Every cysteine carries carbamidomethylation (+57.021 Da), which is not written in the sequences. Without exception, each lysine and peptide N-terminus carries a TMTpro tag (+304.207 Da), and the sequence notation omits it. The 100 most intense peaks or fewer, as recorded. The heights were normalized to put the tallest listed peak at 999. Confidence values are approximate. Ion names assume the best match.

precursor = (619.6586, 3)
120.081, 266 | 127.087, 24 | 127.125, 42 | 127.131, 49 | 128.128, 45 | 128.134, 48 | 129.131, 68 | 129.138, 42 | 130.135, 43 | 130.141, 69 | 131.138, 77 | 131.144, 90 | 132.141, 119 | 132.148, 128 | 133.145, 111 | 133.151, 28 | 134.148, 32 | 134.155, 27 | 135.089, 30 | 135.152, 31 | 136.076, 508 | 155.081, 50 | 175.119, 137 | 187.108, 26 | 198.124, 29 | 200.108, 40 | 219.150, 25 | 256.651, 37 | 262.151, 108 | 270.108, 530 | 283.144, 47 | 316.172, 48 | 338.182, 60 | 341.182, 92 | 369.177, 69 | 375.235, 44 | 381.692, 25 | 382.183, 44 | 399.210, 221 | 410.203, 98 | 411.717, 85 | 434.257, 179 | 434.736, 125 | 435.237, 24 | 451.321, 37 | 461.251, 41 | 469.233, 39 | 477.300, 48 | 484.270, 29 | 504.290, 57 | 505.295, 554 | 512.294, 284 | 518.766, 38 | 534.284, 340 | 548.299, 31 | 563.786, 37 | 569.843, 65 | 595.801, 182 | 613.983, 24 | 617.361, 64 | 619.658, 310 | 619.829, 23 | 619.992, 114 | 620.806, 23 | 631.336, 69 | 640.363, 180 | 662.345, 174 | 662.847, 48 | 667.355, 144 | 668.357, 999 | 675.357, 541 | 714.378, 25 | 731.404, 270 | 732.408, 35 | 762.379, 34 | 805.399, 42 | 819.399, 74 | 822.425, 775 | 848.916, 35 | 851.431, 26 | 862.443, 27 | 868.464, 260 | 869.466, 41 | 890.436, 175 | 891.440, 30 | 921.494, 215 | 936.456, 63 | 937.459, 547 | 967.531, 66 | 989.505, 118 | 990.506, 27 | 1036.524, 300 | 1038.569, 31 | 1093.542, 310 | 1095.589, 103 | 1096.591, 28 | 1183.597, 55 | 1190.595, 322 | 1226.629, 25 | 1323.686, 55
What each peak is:
y1 175.119
y3 375.235
y5 617.361
y6 731.404
y7 868.464
y7++ 434.736
y8 967.531
y8++ 484.270
y9 1038.569
y10 1095.589
y10++ 548.299
y11 1226.629
y12 1323.686
y12++ 662.345
b2 534.284
b3 631.336
b4 762.379
b5 819.399
b6 890.436
b7 989.505
b8++ 563.786
y6-NH3 714.378
y7-NH3 851.431
a6 862.443
prec-NH3+++ 613.983
prec+++ 619.658
reporter ion 127.125
reporter ion 127.131
reporter ion 128.128
reporter ion 128.134
reporter ion 129.131
reporter ion 129.138
reporter ion 130.135
reporter ion 130.141
reporter ion 131.138
reporter ion 131.144
reporter ion 132.141
reporter ion 132.148
reporter ion 133.145
reporter ion 133.151
reporter ion 134.148
reporter ion 134.155
reporter ion 135.152
y7++ iso1 435.237
prec+++ iso1 619.992
y12++ iso1 662.847
y6 iso1 732.408
y7 iso1 869.466
b6 iso1 891.440
b7 iso1 990.506
y10 iso1 1096.591
Leading candidate: NDPMGAVHNIESLR
Estimated confidence: 98%
Modified residues: only the fixed ones | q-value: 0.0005 | Species: Mus musculus | Neutral mass: 1855.954 Da

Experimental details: The sample comes from Mus musculus. Streptavidin bead enrichment of biotinylated proteins, on-bead trypsin digestion, TMTpro labelling, pooling, high-pH reversed-phase fractionation (6 or 12 fractions); nanoLC on Accucore C18 with FAIMS on Orbitrap Exploris 480 or Ascend, HCD MS2. Sample conditions: extract: streptavidin-enriched biotinylated proteins; fraction: fraction 4. Proteins were digested with trypsin. Fragmentation | HCD.